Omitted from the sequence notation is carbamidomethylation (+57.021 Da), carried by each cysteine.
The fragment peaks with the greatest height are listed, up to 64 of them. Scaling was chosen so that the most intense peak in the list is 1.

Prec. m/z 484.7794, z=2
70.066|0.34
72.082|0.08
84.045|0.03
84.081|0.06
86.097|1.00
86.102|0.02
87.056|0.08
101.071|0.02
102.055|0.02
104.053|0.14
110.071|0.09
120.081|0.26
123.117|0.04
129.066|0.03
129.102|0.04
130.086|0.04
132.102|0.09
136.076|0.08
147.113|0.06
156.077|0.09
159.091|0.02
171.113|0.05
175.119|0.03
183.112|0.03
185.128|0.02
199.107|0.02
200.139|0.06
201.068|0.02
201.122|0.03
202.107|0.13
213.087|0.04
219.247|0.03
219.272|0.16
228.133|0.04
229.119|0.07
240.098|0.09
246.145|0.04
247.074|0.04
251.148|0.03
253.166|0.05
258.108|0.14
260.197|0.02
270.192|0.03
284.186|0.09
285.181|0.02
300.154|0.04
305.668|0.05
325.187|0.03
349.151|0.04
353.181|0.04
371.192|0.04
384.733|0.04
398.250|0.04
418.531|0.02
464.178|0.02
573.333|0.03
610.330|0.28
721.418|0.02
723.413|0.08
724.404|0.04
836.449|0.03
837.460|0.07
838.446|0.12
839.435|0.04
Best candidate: LRQPDLNI (0.99)
Chemical formula: C42H73N13O13 | Precursor mass error: -0.9 ppm | Protein: Succinate dehydrogenase assembly factor 2-A, mitochondrial (CG14757, Q4V5I9) | Residues: 156-163 | Taxon: Drosophila melanogaster
Explained peaks:
70.066|0.34 <immonium P>
72.082|0.08 <unassigned>
84.045|0.03 <immonium Q-NH3>
84.081|0.06 <unassigned>
86.097|1.00 <immonium L/I>
86.102|0.02 <unassigned>
87.056|0.08 <immonium N>
101.071|0.02 <immonium Q>
102.055|0.02 <unassigned>
104.053|0.14 <unassigned>
110.071|0.09 <unassigned>
120.081|0.26 <unassigned>
123.117|0.04 <unassigned>
129.066|0.03 <unassigned>
129.102|0.04 <unassigned>
130.086|0.04 <unassigned>
132.102|0.09 <y1>
136.076|0.08 <unassigned>
147.113|0.06 <unassigned>
156.077|0.09 <unassigned>
159.091|0.02 <unassigned>
171.113|0.05 <unassigned>
175.119|0.03 <unassigned>
183.112|0.03 <unassigned>
185.128|0.02 <unassigned>
199.107|0.02 <unassigned>
200.139|0.06 <unassigned>
201.068|0.02 <unassigned>
201.122|0.03 <unassigned>
202.107|0.13 <unassigned>
213.087|0.04 <internal PD>
219.247|0.03 <unassigned>
219.272|0.16 <unassigned>
228.133|0.04 <y2-H2O>
229.119|0.07 <y2-NH3>
240.098|0.09 <unassigned>
246.145|0.04 <y2>
247.074|0.04 <unassigned>
251.148|0.03 <unassigned>
253.166|0.05 <b2-NH3>
258.108|0.14 <unassigned>
260.197|0.02 <unassigned>
270.192|0.03 <b2>
284.186|0.09 <unassigned>
285.181|0.02 <unassigned>
300.154|0.04 <unassigned>
305.668|0.05 <b5^2>
325.187|0.03 <unassigned>
349.151|0.04 <unassigned>
353.181|0.04 <unassigned>
371.192|0.04 <unassigned>
384.733|0.04 <unassigned>
398.250|0.04 <b3>
418.531|0.02 <unassigned>
464.178|0.02 <unassigned>
573.333|0.03 <unassigned>
610.330|0.28 <b5>
721.418|0.02 <unassigned>
723.413|0.08 <b6>
724.404|0.04 <unassigned>
836.449|0.03 <unassigned>
837.460|0.07 <b7>
838.446|0.12 <y7-NH3>
839.435|0.04 <unassigned>

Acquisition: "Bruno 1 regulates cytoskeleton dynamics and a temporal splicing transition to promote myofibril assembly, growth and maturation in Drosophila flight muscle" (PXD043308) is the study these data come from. Species sampled: Drosophila melanogaster. Sample details: material: flight muscle. The digesting enzyme was trypsin. Instrument: Q Exactive HF; fragmentation: HCD.